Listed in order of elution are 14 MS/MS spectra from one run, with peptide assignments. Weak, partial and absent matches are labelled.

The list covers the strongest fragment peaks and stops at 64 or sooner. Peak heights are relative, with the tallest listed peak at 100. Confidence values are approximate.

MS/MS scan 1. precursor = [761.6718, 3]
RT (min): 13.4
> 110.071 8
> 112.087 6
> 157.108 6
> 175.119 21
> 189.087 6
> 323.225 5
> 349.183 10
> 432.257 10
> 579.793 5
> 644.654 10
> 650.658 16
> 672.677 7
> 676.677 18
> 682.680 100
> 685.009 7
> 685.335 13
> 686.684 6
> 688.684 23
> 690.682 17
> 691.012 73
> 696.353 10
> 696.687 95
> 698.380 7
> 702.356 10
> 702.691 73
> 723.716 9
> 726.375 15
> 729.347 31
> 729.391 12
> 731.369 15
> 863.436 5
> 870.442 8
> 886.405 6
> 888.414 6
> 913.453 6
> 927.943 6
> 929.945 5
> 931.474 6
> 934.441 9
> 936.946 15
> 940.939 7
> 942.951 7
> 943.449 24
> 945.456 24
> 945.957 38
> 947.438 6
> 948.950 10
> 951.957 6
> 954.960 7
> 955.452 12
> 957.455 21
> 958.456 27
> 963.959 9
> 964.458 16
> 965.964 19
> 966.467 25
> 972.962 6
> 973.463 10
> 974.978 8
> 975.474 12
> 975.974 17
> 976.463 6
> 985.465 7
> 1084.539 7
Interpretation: [+304.2071]-GGSGYHS[+79.9663]RS[+79.9663]PARQESSR - 0.85
Chemical formula: C80[13C]7H142N30[15N]2O36P2
Calculated monoisotopic mass: 2281.9915 Da
Bonds covered: 4 of 16
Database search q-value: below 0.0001
Source protein: Serine/arginine repetitive matrix protein 2 (SRRM2, Q9UQ35)
Taxon: Homo sapiens
Precursor neutral mass: 2281.994 Da
Assignments: immonium H at 110.071, immonium R-NH3 at 112.087, y1-H2O+ at 157.108, y1+ at 175.119, y3+ at 349.183, a5+ at 698.380, b5+ at 726.375, b6+ at 863.436, y8-NH3+ at 913.453

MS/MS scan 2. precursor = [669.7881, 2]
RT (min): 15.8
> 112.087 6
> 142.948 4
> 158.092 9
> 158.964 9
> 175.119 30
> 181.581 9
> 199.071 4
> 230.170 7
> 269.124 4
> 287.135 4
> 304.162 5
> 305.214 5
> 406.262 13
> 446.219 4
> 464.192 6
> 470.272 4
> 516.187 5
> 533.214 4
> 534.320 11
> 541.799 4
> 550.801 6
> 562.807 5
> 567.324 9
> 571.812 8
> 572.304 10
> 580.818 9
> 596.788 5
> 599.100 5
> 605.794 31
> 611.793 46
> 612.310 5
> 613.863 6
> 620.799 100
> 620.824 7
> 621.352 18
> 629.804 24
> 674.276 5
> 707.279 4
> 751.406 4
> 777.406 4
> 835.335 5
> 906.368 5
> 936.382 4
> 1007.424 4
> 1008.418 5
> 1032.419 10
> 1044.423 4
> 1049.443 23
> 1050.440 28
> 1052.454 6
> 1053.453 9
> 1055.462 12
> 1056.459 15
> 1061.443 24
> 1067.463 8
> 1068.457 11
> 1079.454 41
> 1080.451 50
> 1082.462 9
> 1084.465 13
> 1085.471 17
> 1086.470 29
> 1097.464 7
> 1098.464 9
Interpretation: [+304.2071]-TQSSS[+79.9663]C[+57.0215]ER - 0.90 / [+304.2071]-TQSS[+79.9663]SC[+57.0215]ER - 0.10
Chemical formula: C42[13C]7H85N14[15N]2O23PS
Calculated monoisotopic mass: 1337.5607 Da
Bonds covered: 6 of 7
Source protein: Peripheral plasma membrane protein CASK (CASK, O14936)
Taxon: Homo sapiens
Precursor neutral mass: 1337.562 Da
Assignments (top candidate): immonium R-NH3 at 112.087, y1-NH3+ at 158.092, y1+ at 175.119, y2-NH3+ at 287.135, y2+ at 304.162, tag ion at 305.214, b1+ at 406.262, y3+ at 464.192, y4-H3PO4+ at 533.214, b2+ at 534.320, parent-H3PO4++ at 620.799, b3+ at 621.352, y6-H3PO4+ at 707.279, b5-H3PO4+ at 777.406, y7-H3PO4+ at 835.335

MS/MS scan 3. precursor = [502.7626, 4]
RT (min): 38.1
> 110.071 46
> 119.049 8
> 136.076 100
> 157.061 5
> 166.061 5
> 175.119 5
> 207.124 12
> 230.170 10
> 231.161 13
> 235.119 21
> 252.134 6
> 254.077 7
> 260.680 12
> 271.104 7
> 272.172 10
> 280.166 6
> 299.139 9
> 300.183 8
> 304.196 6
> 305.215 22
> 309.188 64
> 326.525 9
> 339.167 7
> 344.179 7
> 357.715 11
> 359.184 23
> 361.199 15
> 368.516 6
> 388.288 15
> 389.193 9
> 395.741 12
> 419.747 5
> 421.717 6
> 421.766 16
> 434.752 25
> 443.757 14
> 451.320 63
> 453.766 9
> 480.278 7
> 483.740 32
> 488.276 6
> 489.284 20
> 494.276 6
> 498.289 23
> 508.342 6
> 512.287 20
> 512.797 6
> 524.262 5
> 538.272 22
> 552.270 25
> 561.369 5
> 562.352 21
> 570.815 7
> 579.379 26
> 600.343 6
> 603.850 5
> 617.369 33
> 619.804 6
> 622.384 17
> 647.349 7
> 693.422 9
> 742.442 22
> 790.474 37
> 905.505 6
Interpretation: [+304.2071]-RSS[+79.9663]PPGHYYQK[+304.2071] - 0.90 / [+304.2071]-RS[+79.9663]SPPGHYYQK[+304.2071] - 0.05
Chemical formula: C75[13C]14H137N20[15N]4O26P
Calculated monoisotopic mass: 2007.0225 Da
Bonds covered: 7 of 10
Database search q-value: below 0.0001
Source protein: OCIA domain-containing protein 1 (OCIAD1, Q9NX40)
Taxon: Homo sapiens
Precursor neutral mass: 2007.021 Da
Assignments (top candidate): immonium H at 110.071, immonium Y at 136.076, b1++ at 231.161, PPG internal at 252.134, tag ion at 305.215, b3-H3PO4++ at 309.188, b4-H3PO4++ at 357.715, b7+++ at 368.516, PPGH internal at 389.193, b6-H3PO4++ at 434.752, y1+ at 451.320, b6++ at 483.740, b7++ at 552.270, y2-H2O+ at 561.369, y2-NH3+ at 562.352, y2+ at 579.379, b3-H3PO4+ at 617.369, y8++ at 647.349, y3+ at 742.442, y4+ at 905.505

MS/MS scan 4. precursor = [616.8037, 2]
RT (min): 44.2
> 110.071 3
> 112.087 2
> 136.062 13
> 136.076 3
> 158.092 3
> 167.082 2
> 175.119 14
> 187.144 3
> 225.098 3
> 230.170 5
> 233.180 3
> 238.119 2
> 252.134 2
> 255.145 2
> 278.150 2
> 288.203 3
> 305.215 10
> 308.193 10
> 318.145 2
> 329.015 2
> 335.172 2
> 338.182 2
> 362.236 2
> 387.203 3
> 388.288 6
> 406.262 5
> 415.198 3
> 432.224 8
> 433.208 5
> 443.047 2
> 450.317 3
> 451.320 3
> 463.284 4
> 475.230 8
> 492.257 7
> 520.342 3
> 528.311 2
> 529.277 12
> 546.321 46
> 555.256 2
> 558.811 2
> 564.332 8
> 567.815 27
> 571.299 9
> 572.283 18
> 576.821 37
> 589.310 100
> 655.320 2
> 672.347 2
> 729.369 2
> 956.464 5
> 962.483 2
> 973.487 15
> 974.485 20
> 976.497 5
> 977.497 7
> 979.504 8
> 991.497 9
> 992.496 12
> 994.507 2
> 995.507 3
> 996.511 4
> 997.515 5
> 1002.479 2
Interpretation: [+304.2071]-TGT[+79.9663]PPGYR - 0.99
Chemical formula: C45[13C]7H83N12[15N]2O18P
Calculated monoisotopic mass: 1231.5923 Da
Bonds covered: 6 of 7
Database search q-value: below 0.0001
Source protein: Atrophin-1 (ATN1, P54259)
Taxon: Homo sapiens
Precursor neutral mass: 1231.593 Da
Assignments: immonium R-NH3 at 112.087, immonium Y at 136.076, y1-NH3+ at 158.092, y1+ at 175.119, y4-NH3++ at 238.119, PPG internal at 252.134, tag ion at 305.215, PGY internal at 318.145, y2+ at 338.182, b1+ at 406.262, PPGY internal at 415.198, b2+ at 463.284, y4-NH3+ at 475.230, y4+ at 492.257, b3-H3PO4+ at 546.321, parent-H3PO4++ at 567.815, y5-NH3+ at 572.283, y5+ at 589.310, y6-H3PO4+ at 672.347, y7-H3PO4+ at 729.369

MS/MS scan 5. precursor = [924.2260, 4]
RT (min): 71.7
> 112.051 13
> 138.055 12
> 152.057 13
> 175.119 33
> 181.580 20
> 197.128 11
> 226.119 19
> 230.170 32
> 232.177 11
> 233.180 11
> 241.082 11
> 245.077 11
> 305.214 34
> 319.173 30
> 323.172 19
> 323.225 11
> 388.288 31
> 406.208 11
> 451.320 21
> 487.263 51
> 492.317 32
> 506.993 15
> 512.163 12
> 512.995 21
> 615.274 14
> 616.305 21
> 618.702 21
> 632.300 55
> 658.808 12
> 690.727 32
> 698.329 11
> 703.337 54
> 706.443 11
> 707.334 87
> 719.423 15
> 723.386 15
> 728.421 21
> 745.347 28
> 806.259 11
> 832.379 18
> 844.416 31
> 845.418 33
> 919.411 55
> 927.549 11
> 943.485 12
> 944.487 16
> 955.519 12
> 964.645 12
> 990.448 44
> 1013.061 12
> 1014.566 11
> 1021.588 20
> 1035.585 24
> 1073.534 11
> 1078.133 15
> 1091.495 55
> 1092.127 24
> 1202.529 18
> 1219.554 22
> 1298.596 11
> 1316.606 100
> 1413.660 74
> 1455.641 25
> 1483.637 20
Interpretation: [+304.2071]-GGLK[+304.2071]GS[+79.9663]K[+304.2071]SEDSELPPQTASEAPSEGSR - 0.50 / [+304.2071]-GGLK[+304.2071]GSK[+304.2071]S[+79.9663]EDSELPPQTASEAPSEGSR - 0.45
Source protein: SH3 and PX domain-containing protein 2A (SH3PXD2A, Q5TCZ1)
Taxon: Homo sapiens
Precursor neutral mass: 3692.875 Da
Assignments (top candidate): y1+ at 175.119, PQ internal at 226.119, ED internal at 245.077, tag ion at 305.214, y3+ at 319.173, PPQ internal at 323.172, y6-NH3+ at 615.274, y6+ at 632.300, y13++ at 658.808, y14-H2O++ at 698.329, y7+ at 703.337, y14++ at 707.334, b12+++ at 723.386, y8+ at 832.379, y9+ at 919.411, b10-H3PO4++ at 927.549, b4+ at 964.645, y10+ at 990.448, b12-H3PO4++ at 1035.585, y11+ at 1091.495, b13-H3PO4++ at 1092.127, y12-NH3+ at 1202.529, y12+ at 1219.554, y13-H2O+ at 1298.596, y13+ at 1316.606, y14+ at 1413.660

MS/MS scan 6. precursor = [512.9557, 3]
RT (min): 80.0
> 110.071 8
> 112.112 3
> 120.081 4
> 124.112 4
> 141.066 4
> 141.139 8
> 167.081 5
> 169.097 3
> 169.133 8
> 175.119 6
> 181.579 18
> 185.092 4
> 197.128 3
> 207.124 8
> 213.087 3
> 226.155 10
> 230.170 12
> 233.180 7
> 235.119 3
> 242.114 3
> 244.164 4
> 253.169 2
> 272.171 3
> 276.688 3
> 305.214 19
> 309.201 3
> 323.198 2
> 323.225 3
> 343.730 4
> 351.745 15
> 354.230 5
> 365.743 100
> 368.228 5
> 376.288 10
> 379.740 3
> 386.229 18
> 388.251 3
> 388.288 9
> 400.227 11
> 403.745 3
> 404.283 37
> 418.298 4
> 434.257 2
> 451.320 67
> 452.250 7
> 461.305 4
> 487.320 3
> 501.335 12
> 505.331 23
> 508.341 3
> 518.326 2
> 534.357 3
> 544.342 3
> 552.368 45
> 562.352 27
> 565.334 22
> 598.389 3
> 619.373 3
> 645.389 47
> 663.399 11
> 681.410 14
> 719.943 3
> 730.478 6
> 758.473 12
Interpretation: [+304.2071]-VTGT[+79.9663]LETK[+304.2071] - 0.99
Chemical formula: C52[13C]14H116N11[15N]4O23P
Calculated monoisotopic mass: 1535.8457 Da
Bonds covered: 6 of 7
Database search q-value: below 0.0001
Source protein: Non-selective voltage-gated ion channel VDAC2 (VDAC2, P45880)
Taxon: Homo sapiens
Precursor neutral mass: 1535.845 Da
Assignments: y2++ at 276.688, tag ion at 305.214, a1+ at 376.288, b1+ at 404.283, y1+ at 451.320, b2-H2O+ at 487.320, b2+ at 505.331, a3+ at 534.357, b3-H2O+ at 544.342, y2+ at 552.368, b3+ at 562.352, b4-H3PO4+ at 645.389, y3-H2O+ at 663.399, y3+ at 681.410, b5-H3PO4+ at 758.473

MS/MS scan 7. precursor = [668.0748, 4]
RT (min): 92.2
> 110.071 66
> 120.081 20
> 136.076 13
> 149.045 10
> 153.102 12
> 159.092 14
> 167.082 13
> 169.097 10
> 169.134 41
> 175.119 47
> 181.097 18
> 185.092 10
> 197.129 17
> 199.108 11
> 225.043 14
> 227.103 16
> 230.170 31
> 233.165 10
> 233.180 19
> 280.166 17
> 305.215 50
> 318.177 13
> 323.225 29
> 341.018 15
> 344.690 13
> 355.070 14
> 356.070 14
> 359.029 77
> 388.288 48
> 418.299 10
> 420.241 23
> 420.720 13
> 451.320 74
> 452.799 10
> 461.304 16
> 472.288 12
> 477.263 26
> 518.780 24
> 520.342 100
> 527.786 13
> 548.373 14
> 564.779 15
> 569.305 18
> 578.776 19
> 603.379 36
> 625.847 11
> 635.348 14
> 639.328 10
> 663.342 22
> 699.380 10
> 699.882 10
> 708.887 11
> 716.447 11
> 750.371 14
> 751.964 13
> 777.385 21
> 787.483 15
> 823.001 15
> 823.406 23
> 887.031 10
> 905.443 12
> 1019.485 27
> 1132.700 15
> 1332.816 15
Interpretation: [+304.2071]-DGWNQNHFITPVS[+79.9663]TLERDR - 0.45 / [+304.2071]-DGWNQNHFITPVST[+79.9663]LERDR - 0.35 / [+304.2071]-DGWNQNHFIT[+79.9663]PVSTLERDR - 0.20
Source protein: Plakophilin-4 (PKP4, Q99569)
Taxon: Homo sapiens
Precursor neutral mass: 2668.270 Da
Assignments (top candidate): immonium H at 110.071, immonium F at 120.081, immonium W at 159.092, y1+ at 175.119, tag ion at 305.215, y5++ at 344.690, b1+ at 420.241, b2+ at 477.263, y9-H3PO4++ at 527.786, b7++ at 578.776, a3+ at 635.348, b3+ at 663.342, b10-H2O++ at 750.371, b4+ at 777.385, b5+ at 905.443, b6+ at 1019.485

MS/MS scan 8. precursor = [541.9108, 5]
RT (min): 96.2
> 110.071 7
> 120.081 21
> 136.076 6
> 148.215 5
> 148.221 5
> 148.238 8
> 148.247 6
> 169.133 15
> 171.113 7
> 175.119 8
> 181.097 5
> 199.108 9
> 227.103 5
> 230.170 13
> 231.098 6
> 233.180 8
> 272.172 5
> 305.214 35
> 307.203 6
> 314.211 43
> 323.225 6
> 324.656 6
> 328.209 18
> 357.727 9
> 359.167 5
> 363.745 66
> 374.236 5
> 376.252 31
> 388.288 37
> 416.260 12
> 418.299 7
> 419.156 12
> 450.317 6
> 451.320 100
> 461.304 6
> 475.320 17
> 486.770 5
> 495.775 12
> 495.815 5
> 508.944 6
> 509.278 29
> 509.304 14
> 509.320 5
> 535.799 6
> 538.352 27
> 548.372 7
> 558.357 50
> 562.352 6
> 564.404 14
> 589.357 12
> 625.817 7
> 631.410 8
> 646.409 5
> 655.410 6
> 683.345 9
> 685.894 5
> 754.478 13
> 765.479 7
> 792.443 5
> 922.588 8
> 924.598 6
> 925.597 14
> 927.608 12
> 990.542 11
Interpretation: [+304.2071]-AVT[+79.9663]PVPTK[+304.2071]TEEVSNLK[+304.2071] - 0.99
Chemical formula: C99[13C]21H205N22[15N]6O38P
Calculated monoisotopic mass: 2704.5234 Da
Bonds covered: 5 of 15
Source protein: La-related protein 1 (LARP1, Q6PKG0)
Taxon: Homo sapiens
Precursor neutral mass: 2704.518 Da
Assignments: tag ion at 305.214, y4-H2O++ at 374.236, b1+ at 376.252, y1+ at 451.320, b2+ at 475.320, b3-H3PO4+ at 558.357, y2+ at 564.404, PTK[+304.2071] internal at 631.410, b4-H3PO4+ at 655.410, b5-H3PO4+ at 754.478, y4+ at 765.479, K[+304.2071]TEE internal at 792.443, PTK[+304.2071]TEE internal at 990.542

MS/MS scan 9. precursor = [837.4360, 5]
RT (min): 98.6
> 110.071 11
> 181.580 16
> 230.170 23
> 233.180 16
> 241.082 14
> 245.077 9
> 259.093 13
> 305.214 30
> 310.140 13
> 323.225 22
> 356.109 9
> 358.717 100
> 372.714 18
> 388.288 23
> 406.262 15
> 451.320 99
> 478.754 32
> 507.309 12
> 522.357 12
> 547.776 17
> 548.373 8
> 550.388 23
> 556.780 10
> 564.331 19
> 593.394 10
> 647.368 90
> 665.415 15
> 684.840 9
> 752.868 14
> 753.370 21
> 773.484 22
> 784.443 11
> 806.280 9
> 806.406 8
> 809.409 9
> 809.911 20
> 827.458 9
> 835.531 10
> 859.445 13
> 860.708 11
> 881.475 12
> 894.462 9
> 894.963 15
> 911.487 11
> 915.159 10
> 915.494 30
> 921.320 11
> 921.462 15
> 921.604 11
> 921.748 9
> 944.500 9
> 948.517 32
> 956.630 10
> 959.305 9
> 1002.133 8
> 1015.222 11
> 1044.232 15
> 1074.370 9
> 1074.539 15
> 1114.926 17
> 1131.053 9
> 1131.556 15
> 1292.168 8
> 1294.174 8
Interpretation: [+304.2071]-TTGT[+79.9663]PPDSSLVTYELHSRPEQDK[+304.2071]FSQAAK[+304.2071] - 0.90
Chemical formula: C162[13C]21H292N41[15N]6O61P
Calculated monoisotopic mass: 4182.1456 Da
Bonds covered: 8 of 28
Source protein: Dynactin subunit 2 (DCTN2, Q13561)
Taxon: Homo sapiens
Precursor neutral mass: 4182.144 Da
Assignments: immonium H at 110.071, tag ion at 305.214, PPD internal at 310.140, b1+ at 406.262, y1+ at 451.320, b2+ at 507.309, y2+ at 522.357, b3+ at 564.331, y3+ at 593.394, b4-H3PO4+ at 647.368, y17+++ at 881.475, y18+++ at 915.159, y18+++ iso1 at 915.494

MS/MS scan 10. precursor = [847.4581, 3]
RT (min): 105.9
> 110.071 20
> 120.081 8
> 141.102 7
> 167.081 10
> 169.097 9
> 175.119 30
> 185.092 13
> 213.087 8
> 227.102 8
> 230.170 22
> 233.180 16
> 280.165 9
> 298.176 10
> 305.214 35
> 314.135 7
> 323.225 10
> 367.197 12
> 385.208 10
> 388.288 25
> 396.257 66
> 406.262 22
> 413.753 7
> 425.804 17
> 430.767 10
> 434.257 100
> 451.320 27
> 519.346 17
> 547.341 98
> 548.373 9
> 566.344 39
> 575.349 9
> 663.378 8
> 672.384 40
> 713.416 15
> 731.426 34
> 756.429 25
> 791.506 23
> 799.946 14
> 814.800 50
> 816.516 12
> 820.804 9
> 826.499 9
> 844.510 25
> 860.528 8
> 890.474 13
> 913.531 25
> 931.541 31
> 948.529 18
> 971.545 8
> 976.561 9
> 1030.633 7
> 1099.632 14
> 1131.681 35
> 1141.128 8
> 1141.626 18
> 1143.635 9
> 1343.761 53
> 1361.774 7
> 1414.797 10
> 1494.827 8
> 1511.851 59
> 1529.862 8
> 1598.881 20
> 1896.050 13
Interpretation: [+304.2071]-ELPSLSPAPDTGLS[+79.9663]PSK[+304.2071]R - 0.99
Chemical formula: C96[13C]14H185N24[15N]4O37P
Calculated monoisotopic mass: 2539.3544 Da
Bonds covered: 8 of 17
Source protein: Phosphatidylinositol 4-kinase beta (PI4KB, Q9UBF8)
Taxon: Homo sapiens
Precursor neutral mass: 2539.352 Da
Assignments: PA-CO internal at 141.102, PS-H2O internal at 167.081, PA internal at 169.097, y1+ at 175.119, PS internal at 185.092, PD internal at 213.087, LPS-H2O internal at 280.165, LPS internal at 298.176, tag ion at 305.214, PDT internal at 314.135, PSLS internal at 385.208, y4++ at 396.257, a1+ at 406.262, y5-H3PO4++ at 430.767, b1+ at 434.257, a2+ at 519.346, b2+ at 547.341, y8-H3PO4++ at 566.344, y10-H3PO4++ at 672.384, b4-H2O+ at 713.416, b4+ at 731.426, y12-H3PO4++ at 756.429, y4+ at 791.506, y13-H3PO4++ at 799.946, parent-H3PO4+++ at 814.800, a5+ at 816.516, b5-H2O+ at 826.499, b5+ at 844.510, y5-H3PO4+ at 860.528, b6-H2O+ at 913.531, b6+ at 931.541, y16-H3PO4++ at 948.529, y7-H3PO4+ at 1030.633, b8+ at 1099.632, y8-H3PO4+ at 1131.681, y10-H3PO4+ at 1343.761, y11-H3PO4+ at 1414.797, y12-H3PO4+ at 1511.851, y13-H3PO4+ at 1598.881, y16-H3PO4+ at 1896.050

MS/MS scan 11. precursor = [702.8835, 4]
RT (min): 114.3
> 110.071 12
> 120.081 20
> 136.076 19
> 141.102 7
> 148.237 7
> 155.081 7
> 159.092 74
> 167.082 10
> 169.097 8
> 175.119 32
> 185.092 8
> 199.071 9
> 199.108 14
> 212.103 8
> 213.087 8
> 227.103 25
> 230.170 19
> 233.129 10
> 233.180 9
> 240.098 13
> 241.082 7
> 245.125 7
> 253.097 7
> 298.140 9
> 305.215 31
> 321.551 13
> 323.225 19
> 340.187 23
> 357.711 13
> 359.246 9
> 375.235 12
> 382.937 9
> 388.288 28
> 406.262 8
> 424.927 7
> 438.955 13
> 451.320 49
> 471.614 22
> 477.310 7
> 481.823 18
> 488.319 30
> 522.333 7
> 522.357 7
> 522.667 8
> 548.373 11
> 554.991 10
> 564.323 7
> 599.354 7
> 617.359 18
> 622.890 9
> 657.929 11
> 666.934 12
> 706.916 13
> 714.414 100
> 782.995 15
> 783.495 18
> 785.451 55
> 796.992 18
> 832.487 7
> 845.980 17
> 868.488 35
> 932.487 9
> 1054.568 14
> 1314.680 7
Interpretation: [+304.2071]-RK[+304.2071]S[+79.9663]LVGTPYWM[+15.9949]APELISR - 0.70 / [+304.2071]-RK[+304.2071]SLVGT[+79.9663]PYWM[+15.9949]APELISR - 0.25
Source protein: Serine/threonine-protein kinase PAK 4 (PAK4, O96013)
Taxon: Homo sapiens
Precursor neutral mass: 2807.505 Da
Assignments (top candidate): immonium Y at 136.076, AP-CO internal at 141.102, immonium W at 159.092, AP internal at 169.097, y1+ at 175.119, TP internal at 199.108, PE internal at 227.103, y2-NH3+ at 245.125, APE internal at 298.140, tag ion at 305.215, PEL internal at 340.187, y6++ at 357.711, y3+ at 375.235, b5+++ at 424.927, b3-H3PO4++ at 481.823, y4+ at 488.319, b9+++ at 564.323, y5-H2O+ at 599.354, y5+ at 617.359, b7-H3PO4++ at 666.934, b7-H2O++ at 706.916, y6+ at 714.414, y7+ at 785.451, b9-H3PO4++ at 796.992, b9++ at 845.980, y8-CH4SO+ at 868.488, y8+ at 932.487, y9-CH4SO+ at 1054.568, y11-CH4SO+ at 1314.680

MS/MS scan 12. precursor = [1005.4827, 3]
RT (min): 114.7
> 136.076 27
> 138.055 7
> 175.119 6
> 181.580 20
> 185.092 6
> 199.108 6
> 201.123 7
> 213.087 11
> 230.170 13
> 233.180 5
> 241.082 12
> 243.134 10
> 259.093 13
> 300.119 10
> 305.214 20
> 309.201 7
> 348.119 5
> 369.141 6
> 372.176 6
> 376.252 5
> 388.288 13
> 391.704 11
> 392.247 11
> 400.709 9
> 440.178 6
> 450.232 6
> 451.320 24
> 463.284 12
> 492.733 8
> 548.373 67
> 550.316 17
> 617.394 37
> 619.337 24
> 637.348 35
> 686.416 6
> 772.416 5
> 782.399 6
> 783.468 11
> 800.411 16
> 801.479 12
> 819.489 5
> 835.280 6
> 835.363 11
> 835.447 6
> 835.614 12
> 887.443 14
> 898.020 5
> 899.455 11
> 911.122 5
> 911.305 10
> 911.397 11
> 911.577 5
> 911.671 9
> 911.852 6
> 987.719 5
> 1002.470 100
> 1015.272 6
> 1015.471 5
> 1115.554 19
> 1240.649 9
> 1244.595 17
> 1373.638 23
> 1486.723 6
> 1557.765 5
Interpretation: [+304.2071]-SASSYSDIEEIATPDSSAPSS[+79.9663]PK[+304.2071] - 0.99
Chemical formula: C113[13C]14H203N26[15N]4O51P
Calculated monoisotopic mass: 3013.4302 Da
Bonds covered: 15 of 22
Source protein: Neuron navigator 1 (NAV1, Q8NEY1)
Taxon: Homo sapiens
Precursor neutral mass: 3013.426 Da
Assignments: immonium Y at 136.076, PS internal at 185.092, TP internal at 199.108, PD internal at 213.087, EE-H2O internal at 241.082, IE internal at 243.134, EE internal at 259.093, PDS internal at 300.119, tag ion at 305.214, y3-H3PO4++ at 309.201, IEE internal at 372.176, b1+ at 392.247, y5++ at 450.232, y1+ at 451.320, b2+ at 463.284, y2+ at 548.373, b3+ at 550.316, y3-H3PO4+ at 617.394, b4-H2O+ at 619.337, b4+ at 637.348, y13-H3PO4++ at 772.416, b5-H2O+ at 782.399, b5+ at 800.411, y5-H3PO4+ at 801.479, b6+ at 887.443, y5+ at 899.455, b7+ at 1002.470, b8+ at 1115.554, b9+ at 1244.595, b10+ at 1373.638, b11+ at 1486.723, b12+ at 1557.765

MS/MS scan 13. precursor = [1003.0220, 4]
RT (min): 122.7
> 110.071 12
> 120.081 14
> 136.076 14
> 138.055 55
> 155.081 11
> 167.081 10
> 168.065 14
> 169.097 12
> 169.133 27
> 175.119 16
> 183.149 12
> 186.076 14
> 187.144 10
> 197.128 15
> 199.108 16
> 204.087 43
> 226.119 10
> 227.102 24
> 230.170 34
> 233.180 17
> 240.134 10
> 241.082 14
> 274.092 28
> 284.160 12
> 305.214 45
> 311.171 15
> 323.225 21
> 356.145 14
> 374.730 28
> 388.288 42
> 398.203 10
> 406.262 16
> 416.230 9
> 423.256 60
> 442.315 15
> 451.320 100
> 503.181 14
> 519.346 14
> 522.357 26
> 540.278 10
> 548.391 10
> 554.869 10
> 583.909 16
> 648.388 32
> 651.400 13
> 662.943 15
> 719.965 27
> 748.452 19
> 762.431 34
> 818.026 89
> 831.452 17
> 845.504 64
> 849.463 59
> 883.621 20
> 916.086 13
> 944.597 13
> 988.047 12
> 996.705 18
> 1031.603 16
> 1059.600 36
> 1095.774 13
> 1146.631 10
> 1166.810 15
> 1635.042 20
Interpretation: [+304.2071]-TLENSPISS[+79.9663]C[+57.0215]DTSDTEGPVPVNSAAVLK[+304.2071]K[+304.2071] - 0.30 / [+304.2071]-TLENSPISSC[+57.0215]DTS[+79.9663]DTEGPVPVNSAAVLK[+304.2071]K[+304.2071] - 0.30 / [+304.2071]-TLENSPISSC[+57.0215]DT[+79.9663]SDTEGPVPVNSAAVLK[+304.2071]K[+304.2071] - 0.20 / [+304.2071]-TLENSPISSC[+57.0215]DTSDT[+79.9663]EGPVPVNSAAVLK[+304.2071]K[+304.2071] - 0.15
Source protein: Actin filament-associated protein 1 (AFAP1, Q8N556)
Taxon: Homo sapiens
Precursor neutral mass: 4008.059 Da
Assignments (top candidate): GP internal at 155.081, PV-CO internal at 169.133, PV internal at 197.128, tag ion at 305.214, PVN internal at 311.171, PVNS internal at 398.203, b1+ at 406.262, y2++ at 442.315, y1+ at 451.320, b2+ at 519.346, PVNSAA internal at 540.278, y4++ at 548.391, y5++ at 583.909, b3+ at 648.388, y7++ at 662.943, y8++ at 719.965, b4+ at 762.431, y10++ at 818.026, b5-H2O+ at 831.452, b5+ at 849.463, y2+ at 883.621, y12++ at 916.086, y13++ at 944.597, y3+ at 996.705, a7+ at 1031.603, b7+ at 1059.600, y4+ at 1095.774, b8+ at 1146.631, y5+ at 1166.810, y10+ at 1635.042

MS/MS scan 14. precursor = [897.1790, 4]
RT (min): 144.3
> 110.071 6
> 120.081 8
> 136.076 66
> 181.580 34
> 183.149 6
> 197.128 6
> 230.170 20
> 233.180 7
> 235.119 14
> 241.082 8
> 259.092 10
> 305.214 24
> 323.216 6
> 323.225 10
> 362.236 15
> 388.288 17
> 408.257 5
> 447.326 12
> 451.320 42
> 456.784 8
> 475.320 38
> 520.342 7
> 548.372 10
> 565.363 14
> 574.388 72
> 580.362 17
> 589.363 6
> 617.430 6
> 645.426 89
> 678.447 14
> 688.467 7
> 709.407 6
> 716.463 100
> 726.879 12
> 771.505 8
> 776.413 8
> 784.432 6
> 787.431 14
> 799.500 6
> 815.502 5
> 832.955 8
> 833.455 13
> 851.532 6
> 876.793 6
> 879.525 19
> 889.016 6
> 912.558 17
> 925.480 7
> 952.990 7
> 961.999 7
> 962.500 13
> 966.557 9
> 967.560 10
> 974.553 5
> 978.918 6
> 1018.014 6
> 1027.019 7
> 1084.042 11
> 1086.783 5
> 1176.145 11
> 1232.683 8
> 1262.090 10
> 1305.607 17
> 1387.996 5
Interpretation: [+304.2071]-GLVAAYSGDS[+79.9663]DNEEELVERLESEEEK[+304.2071] - 0.90 / [+304.2071]-GLVAAYS[+79.9663]GDSDNEEELVERLESEEEK[+304.2071] - 0.10
Chemical formula: C136[13C]14H240N33[15N]4O61P
Calculated monoisotopic mass: 3584.6904 Da
Bonds covered: 16 of 25
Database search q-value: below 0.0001
Source protein: RNA-binding protein 5 (RBM5, P52756)
Taxon: Homo sapiens
Precursor neutral mass: 3584.687 Da
Assignments (top candidate): immonium Y at 136.076, EE-H2O internal at 241.082, EE internal at 259.092, tag ion at 305.214, b1+ at 362.236, a2+ at 447.326, y1+ at 451.320, b2+ at 475.320, b3+ at 574.388, y2+ at 580.362, a4+ at 617.430, b4+ at 645.426, a5+ at 688.467, y3+ at 709.407, b5+ at 716.463, y9++ at 726.879, y10++ at 776.413, y11++ at 832.955, y11++ iso1 at 833.455, a6+ at 851.532, b6+ at 879.525, y5+ at 925.480, y13-H2O++ at 952.990, y13++ at 961.999, y13++ iso1 at 962.500, b7+ at 966.557, b7+ iso1 at 967.560, y14-NH3++ at 1018.014, b10+ at 1305.607

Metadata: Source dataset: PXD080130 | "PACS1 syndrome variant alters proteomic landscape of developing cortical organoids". Species sampled: Homo sapiens. Recorded for this sample: material: cortical organoids. The peptides come from proteins digested with trypsin. Fragmentation: HCD; instrument: Orbitrap Fusion Lumos.